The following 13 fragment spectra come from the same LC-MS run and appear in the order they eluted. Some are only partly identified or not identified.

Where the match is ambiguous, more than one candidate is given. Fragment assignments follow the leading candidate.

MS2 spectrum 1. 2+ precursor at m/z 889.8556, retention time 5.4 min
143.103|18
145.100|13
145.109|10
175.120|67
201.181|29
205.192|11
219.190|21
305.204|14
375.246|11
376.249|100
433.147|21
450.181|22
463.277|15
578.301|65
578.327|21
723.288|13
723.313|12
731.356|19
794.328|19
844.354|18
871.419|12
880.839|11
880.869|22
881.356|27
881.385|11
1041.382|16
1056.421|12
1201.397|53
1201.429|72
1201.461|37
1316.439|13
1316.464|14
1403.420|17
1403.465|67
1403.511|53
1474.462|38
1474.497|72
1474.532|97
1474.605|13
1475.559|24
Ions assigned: 175.12 is y1; 376.25 is b1; 433.15 is y3-NH3; 450.18 is y3; 463.28 is b2; 578.30 is b3; 723.29 is y5; 794.33 is y6; 880.87 is prec-H2O^2; 881.36 is y7; 1041.38 is y8; 1056.42 is b7; 1201.43 is y9; 1316.44 is y10; 1403.47 is y11
Sequence: [+304.2054]-ASDC[+57.0215]C[+57.0215]SAC[+57.0215]IC[+57.0215]DR
Chance of being right: 99%
Chemical formula: C59[13C]7H111N22[15N]O26S4 | Mass error: -10.8 ppm | Matched intensity: 46% | Cleavage: one end was not made by the enzyme

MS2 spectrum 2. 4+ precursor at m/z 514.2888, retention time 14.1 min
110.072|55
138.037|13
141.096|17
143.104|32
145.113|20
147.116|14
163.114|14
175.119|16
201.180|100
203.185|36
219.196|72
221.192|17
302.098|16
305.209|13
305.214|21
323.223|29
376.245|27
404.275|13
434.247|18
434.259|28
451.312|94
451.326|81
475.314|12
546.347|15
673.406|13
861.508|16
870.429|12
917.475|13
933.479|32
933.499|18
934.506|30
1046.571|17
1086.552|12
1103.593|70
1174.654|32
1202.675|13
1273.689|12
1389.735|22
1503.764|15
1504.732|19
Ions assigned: 302.10 is int. ADD; 305.21 is tag ion; 434.26 is b1; 451.31 is y1; 933.50 is b5; 934.51 is b5 M+1; 1046.57 is b6; 1086.55 is b7-NH3; 1103.59 is b7; 1202.68 is b8; 1273.69 is b9; 1503.76 is b11
Sequence: [+304.2054]-EVREDLGVADDVK[+304.2054] with an M+1 precursor
Chance of being right: 99%
Chemical formula: C74[13C]14H149N23[15N]2O30 | Matched intensity: 31%

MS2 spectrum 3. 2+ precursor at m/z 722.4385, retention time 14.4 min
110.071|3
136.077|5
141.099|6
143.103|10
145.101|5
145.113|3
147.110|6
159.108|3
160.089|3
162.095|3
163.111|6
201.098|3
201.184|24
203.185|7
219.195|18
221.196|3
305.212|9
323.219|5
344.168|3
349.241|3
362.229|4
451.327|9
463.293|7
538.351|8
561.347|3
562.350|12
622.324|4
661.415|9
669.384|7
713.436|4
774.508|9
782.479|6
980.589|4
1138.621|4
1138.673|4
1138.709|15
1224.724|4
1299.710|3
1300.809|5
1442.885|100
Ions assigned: 305.21 is tag ion; 362.23 is b1; 451.33 is y1; 538.35 is y2; 562.35 is b3; 661.42 is b4; 669.38 is y3; 713.44 is prec-NH3^2; 774.51 is b5; 782.48 is y4; 1442.89 is prec
Sequence: [+304.2054]-GTVVLMSK[+304.2054] with an M+1 precursor
Chance of being right: 99%
Chemical formula: C50[13C]14H115N15[15N]2O17S | Matched intensity: 51%

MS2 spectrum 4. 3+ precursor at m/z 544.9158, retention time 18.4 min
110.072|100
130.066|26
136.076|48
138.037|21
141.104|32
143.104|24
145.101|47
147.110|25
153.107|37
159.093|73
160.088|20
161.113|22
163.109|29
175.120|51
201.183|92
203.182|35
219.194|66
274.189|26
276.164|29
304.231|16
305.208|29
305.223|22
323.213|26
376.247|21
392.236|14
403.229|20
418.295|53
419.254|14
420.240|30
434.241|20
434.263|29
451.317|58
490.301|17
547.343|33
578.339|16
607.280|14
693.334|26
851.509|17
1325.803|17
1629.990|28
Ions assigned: 159.09 is imm. W; 175.12 is y1; 276.16 is y2; 420.24 is b1; 607.28 is y5; 693.33 is b4
Sequence: [+304.2054]-DSADFWTN[+0.9840]DTR
Chance of being right: 35%
Lower-ranked matches: [+304.2054]-DSADFWTNDTR with an M+1 precursor (5%)
Either deamidation, or the instrument picked a heavier isotope.

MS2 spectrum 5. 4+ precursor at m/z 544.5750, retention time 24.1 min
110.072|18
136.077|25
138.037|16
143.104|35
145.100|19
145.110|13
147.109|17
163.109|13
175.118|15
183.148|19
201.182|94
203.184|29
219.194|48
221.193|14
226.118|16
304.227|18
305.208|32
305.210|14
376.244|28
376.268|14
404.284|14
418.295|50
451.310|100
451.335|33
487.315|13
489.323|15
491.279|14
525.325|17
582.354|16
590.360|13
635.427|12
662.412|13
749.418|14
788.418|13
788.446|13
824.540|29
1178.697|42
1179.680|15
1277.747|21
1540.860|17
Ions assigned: 305.21 is tag ion; 451.31 is y1; 525.33 is b4^2; 635.43 is y3; 824.54 is b2; 1178.70 is b5; 1277.75 is b6
Sequence: [+304.2054]-K[+304.2054]SPQEVFDALK[+304.2054] with an M+1 precursor
Chance of being right: 99%
Chemical formula: C78[13C]21H164N23[15N]3O27 | Matched intensity: 26%

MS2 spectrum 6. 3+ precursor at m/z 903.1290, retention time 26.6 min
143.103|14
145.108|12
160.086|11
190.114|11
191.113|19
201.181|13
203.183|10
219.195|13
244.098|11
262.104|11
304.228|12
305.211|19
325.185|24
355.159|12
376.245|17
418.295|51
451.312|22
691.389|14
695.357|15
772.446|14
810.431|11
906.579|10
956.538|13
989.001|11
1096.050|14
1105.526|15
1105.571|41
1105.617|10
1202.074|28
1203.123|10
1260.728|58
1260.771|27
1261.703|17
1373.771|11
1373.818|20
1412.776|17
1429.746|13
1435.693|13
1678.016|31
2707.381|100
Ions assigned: 305.21 is tag ion; 695.36 is y5; 989.00 is y18^2; 1096.05 is y20^2; 1435.69 is y13
Sequence: [+304.2054]-PDVDNSLARPILGGSSEYPYPR
Chance of being right: 55%

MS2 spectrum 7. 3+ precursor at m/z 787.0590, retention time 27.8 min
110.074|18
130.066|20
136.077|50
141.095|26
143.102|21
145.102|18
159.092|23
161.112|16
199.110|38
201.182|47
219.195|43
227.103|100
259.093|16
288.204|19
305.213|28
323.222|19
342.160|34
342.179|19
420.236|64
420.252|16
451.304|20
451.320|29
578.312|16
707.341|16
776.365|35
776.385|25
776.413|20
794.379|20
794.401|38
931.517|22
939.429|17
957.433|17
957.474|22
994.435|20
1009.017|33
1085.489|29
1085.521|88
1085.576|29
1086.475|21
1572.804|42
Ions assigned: 136.08 is imm. Y; 159.09 is imm. W; 227.10 is y2-H2O; 305.21 is tag ion; 342.16 is y3; 420.24 is b1; 776.39 is b4-H2O; 794.40 is b4; 957.47 is b5; 1009.02 is b11^2; 1085.52 is b6
Sequence: [+304.2054]-DWTSYQPWQ[+0.9840]SK[+304.2054]PEP with an M+1 precursor
Chance of being right: 60%
Lower-ranked matches: [+304.2054]-DWTSYQPWQSK[+304.2054]PEP with an M+2 precursor (5%)
Either deamidation, or the instrument picked a heavier isotope.

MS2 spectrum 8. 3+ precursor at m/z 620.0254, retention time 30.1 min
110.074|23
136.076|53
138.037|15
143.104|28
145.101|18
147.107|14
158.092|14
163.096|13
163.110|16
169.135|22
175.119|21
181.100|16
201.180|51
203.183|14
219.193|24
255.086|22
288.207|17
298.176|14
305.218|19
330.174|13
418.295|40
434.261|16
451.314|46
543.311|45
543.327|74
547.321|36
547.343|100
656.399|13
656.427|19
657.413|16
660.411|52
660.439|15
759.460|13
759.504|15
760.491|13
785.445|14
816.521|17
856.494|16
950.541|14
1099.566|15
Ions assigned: 158.09 is y1-NH3; 175.12 is y1; 298.18 is int. PVT; 330.17 is y3-NH3; 418.30 is b1; 543.33 is y5; 547.34 is b2; 656.40 is y6; 660.41 is b3; 759.50 is b4; 785.45 is y7; 816.52 is b5; 856.49 is y8
Sequence: [+304.2054]-IEIVGANAELPVTAR with an M+1 precursor
Chance of being right: 90%
Lower-ranked matches: [+304.2054]-IEIVGAN[+0.9840]AELPVTAR (5%)
Either deamidation, or the instrument picked a heavier isotope.
Chemical formula: C75[13C]7H141N22[15N]O25 | Matched intensity: 40% | Source protein: RRM domain-containing protein (Ahy_A03g011316, A0A445DQD6)

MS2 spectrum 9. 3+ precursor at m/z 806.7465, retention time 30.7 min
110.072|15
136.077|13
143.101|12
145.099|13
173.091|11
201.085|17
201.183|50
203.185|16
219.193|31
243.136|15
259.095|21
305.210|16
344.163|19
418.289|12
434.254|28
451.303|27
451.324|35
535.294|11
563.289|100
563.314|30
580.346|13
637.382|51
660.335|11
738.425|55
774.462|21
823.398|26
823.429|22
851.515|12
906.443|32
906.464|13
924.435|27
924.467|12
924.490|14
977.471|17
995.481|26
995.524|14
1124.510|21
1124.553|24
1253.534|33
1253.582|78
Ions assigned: 136.08 is imm. Y; 173.09 is int. TA; 201.09 is int. AE; 243.14 is int. EI; 305.21 is tag ion; 434.25 is b1; 451.32 is y1; 535.29 is a2; 563.29 is b2; 637.38 is y3; 738.43 is y4; 823.43 is b4; 851.52 is y5; 906.44 is b5-H2O; 924.47 is b5; 977.47 is b6-H2O; 995.48 is b6; 1124.55 is b7; 1253.58 is b8
Sequence: [+304.2054]-EEPYTAEEIEAITGEK[+304.2054] with an M+1 precursor
Chance of being right: 99%
Chemical formula: C92[13C]14H169N23[15N]2O38 | Matched intensity: 57% | Source protein: Galactokinase (Ahy_B01g055503, A0A445AWB8)

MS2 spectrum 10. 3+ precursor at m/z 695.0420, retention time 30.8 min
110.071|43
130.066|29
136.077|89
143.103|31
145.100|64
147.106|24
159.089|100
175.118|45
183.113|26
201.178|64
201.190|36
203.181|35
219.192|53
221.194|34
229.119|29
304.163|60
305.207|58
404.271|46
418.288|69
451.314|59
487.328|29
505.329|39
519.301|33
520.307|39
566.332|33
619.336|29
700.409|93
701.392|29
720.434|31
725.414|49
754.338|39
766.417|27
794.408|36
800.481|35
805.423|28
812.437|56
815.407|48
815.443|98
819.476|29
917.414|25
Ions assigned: 136.08 is imm. Y; 175.12 is y1; 505.33 is b2; 700.41 is y6; 725.41 is b4; 812.44 is b5; 815.44 is y7
Sequence: [+304.2054]-LSYGSITELN[+0.9840]GIQVQR
Chance of being right: 75%
Lower-ranked matches: [+304.2054]-LSYGSITELNGIQVQ[+0.9840]R (5%)
Too few site-determining ions to place the modification firmly.

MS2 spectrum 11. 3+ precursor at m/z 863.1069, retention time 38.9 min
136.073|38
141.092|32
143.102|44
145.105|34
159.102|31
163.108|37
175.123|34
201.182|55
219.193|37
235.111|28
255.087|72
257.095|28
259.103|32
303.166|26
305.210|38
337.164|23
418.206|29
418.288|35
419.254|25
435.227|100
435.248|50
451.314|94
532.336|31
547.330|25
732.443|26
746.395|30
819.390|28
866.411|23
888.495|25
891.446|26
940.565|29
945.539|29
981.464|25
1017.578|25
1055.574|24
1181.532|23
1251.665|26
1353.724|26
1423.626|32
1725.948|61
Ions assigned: 136.07 is imm. Y; 305.21 is tag ion; 418.21 is y3-NH3; 419.25 is b1; 435.23 is y3; 532.34 is b2; 732.44 is b4; 1017.58 is b7; 1251.67 is b9
Sequence: [+304.2054]-NLLSPSTPHFFNTLYDPYR with an M+1 precursor
Chance of being right: 65%

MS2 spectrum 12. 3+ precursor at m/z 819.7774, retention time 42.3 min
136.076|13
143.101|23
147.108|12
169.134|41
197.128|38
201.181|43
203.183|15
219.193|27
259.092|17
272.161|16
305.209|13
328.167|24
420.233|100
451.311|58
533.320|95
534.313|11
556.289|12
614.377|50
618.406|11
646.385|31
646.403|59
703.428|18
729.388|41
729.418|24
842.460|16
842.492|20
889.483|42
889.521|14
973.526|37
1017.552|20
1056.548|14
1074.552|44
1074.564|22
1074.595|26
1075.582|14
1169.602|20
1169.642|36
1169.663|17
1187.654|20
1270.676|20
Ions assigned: 136.08 is imm. Y; 169.13 is int. PV-CO; 197.13 is int. PV; 305.21 is tag ion; 328.17 is int. PVM; 420.23 is b1; 451.31 is y1; 533.32 is b2; 614.38 is y2; 618.41 is a3; 646.40 is b3; 703.43 is b4; 729.42 is y3; 842.49 is y4; 889.48 is b6; 973.53 is y5; 1017.55 is b7; 1056.55 is b8-H2O; 1074.56 is b8; 1169.64 is b9-H2O; 1169.66 is y7; 1187.65 is b9; 1270.68 is b10-H2O
Sequence: [+304.2054]-DLIGN[+0.9840]AQGLTPVMLDYK[+304.2054]
Chance of being right: 95%
Chemical formula: C96[13C]14H181N25[15N]2O33S | Mass error: -13.9 ppm | Matched intensity: 68% | Source protein: Phosphoserine aminotransferase (Ahy_Scaffold1g107191, A0A444WUY4)

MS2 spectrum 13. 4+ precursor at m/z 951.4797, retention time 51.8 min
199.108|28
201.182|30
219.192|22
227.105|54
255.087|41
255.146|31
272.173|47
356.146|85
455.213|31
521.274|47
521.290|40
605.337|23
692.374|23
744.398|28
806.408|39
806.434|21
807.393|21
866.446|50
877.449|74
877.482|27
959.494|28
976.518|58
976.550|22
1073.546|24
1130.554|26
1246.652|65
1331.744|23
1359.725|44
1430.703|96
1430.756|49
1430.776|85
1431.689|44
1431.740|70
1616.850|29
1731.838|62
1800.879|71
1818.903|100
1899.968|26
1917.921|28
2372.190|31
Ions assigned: 255.15 is y2-NH3; 272.17 is y2; 356.15 is int. PEE; 455.21 is int. PEEV; 521.29 is b2; 605.34 is y5; 692.37 is y6; 744.40 is b12^2; 806.41 is y7; 866.45 is b14^2; 877.45 is y8; 959.49 is b16^2; 976.52 is y9; 1073.55 is b18^2; 1130.55 is b19^2; 1246.65 is b9; 1430.70 is y13; 1430.78 is b11; 1616.85 is b13; 1800.88 is b15-H2O; 1818.90 is b15; 1899.97 is b16-H2O
Sequence: [+304.2054]-TDSRPSIANLAGEN[+0.9840]SVIDNLPEEVVANSYGLPR
Chance of being right: 98%
Chemical formula: C156[13C]7H264N45[15N]O58 | Mass error: -11.3 ppm | Matched intensity: 62%

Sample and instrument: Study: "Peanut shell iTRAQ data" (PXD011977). organism=Arachis hypogaea. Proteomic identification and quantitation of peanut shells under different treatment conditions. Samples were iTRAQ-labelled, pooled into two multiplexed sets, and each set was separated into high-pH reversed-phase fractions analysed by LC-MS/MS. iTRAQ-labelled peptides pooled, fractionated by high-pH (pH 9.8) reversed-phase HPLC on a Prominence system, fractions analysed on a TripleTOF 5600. Sample conditions: run type: fraction series; material: shell; extract: high-pH reversed-phase peptide fraction; itraq channels: mixed treatment conditions. The peptides come from proteins digested with trypsin. Which instrument? TripleTOF 5600.